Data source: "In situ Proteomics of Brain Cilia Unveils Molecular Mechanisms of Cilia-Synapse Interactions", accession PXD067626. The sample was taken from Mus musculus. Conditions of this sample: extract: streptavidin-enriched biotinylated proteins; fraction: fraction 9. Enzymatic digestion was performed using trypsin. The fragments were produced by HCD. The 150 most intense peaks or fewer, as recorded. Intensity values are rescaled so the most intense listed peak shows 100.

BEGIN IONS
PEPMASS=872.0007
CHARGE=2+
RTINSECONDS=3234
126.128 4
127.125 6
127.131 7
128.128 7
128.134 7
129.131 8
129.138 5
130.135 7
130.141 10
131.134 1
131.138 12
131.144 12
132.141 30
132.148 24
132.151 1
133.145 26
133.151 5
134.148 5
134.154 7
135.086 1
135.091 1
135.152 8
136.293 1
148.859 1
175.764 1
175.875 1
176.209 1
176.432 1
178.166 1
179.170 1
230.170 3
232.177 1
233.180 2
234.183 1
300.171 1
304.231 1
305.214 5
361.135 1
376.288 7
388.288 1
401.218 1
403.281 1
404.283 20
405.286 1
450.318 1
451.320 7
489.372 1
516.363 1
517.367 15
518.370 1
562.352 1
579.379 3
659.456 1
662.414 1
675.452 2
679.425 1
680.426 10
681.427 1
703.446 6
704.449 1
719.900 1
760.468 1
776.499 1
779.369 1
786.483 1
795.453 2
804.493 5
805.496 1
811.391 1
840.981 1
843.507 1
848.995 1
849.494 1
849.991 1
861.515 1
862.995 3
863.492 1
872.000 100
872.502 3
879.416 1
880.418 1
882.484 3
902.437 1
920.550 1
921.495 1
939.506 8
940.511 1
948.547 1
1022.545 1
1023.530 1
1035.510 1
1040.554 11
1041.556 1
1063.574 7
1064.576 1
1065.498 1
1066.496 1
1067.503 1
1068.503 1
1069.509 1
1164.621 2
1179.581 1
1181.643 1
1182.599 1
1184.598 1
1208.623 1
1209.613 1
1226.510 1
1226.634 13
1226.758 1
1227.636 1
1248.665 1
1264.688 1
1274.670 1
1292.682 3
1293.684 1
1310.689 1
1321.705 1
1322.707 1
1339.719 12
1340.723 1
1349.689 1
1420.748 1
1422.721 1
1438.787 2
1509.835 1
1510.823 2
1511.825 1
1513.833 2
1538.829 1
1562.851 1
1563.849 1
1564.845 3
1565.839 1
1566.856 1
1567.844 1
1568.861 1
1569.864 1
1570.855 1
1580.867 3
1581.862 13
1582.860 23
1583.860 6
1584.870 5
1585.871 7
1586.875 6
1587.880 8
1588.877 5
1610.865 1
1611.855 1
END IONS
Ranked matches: {"(tmtpro)-VIWTGSDTQK(tmtpro)": "confident, 99%"}
Chemical formula: C66[13C]14H129N15[15N]4O23 | Calculated mass: 1741.9860 Da | Precursor mass error: +0.5 ppm | Intensity explained: 79% | Bonds covered: 9 of 9 | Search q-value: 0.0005 | Source protein: Geranylgeranyl transferase type-2 subunit alpha (Rabggta, Q9JHK4) | Residues: 320-329 | Species: Mus musculus | Measured neutral mass: 1741.987 Da | Residues whose order the peaks leave open: none
Interpreted peaks: 451.320 -> y1+; 579.379 -> y2+; 680.426 -> y3+; 795.453 -> y4+; 882.484 -> y5+; 939.506 -> y6+; 1040.554 -> y7+; 1226.634 -> y8+; 1339.719 -> y9+; 404.283 -> b1+; 517.367 -> b2+; 703.446 -> b3+; 804.493 -> b4+; 861.515 -> b5+; 948.547 -> b6+; 1063.574 -> b7+; 1164.621 -> b8+; 1292.682 -> b9+; 562.352 -> y2-NH3+; 662.414 -> y3-H2O+; 921.495 -> y6-H2O+; 1022.545 -> y7-H2O+; 1023.530 -> y7-NH3+; 1208.623 -> y8-H2O+; 1321.705 -> y9-H2O+; 786.483 -> b4-H2O+; 843.507 -> b5-H2O+; 1274.670 -> b9-H2O+; 376.288 -> a1+; 489.372 -> a2+; 675.452 -> a3+; 776.499 -> a4+; 920.550 -> a6+; 1264.688 -> a9+; 862.995 -> prec-H2O++; 872.000 -> prec++; 300.171 -> int(IW); 361.135 -> int(TGSD); 401.218 -> int(IWT); 305.214 -> intact tag; 126.128 -> tag reporter; 127.125 -> tag reporter; 127.131 -> tag reporter; 128.128 -> tag reporter; 128.134 -> tag reporter; 129.131 -> tag reporter; 129.138 -> tag reporter; 130.135 -> tag reporter; 130.141 -> tag reporter; 131.134 -> tag reporter; 131.138 -> tag reporter; 131.144 -> tag reporter; 132.141 -> tag reporter; 132.148 -> tag reporter; 132.151 -> tag reporter; 133.145 -> tag reporter; 133.151 -> tag reporter; 134.148 -> tag reporter; 134.154 -> tag reporter; 135.152 -> tag reporter; 405.286 -> b1+ 13C; 518.370 -> b2+ 13C; 681.427 -> y3+ 13C; 704.449 -> b3+ 13C; 805.496 -> b4+ 13C; 863.492 -> prec-H2O++ 13C; 872.502 -> prec++ 13C; 940.511 -> y6+ 13C; 1041.556 -> y7+ 13C; 1064.576 -> b7+ 13C; 1227.636 -> y8+ 13C; 1293.684 -> b9+ 13C; 1322.707 -> y9-H2O+ 13C; 1340.723 -> y9+ 13C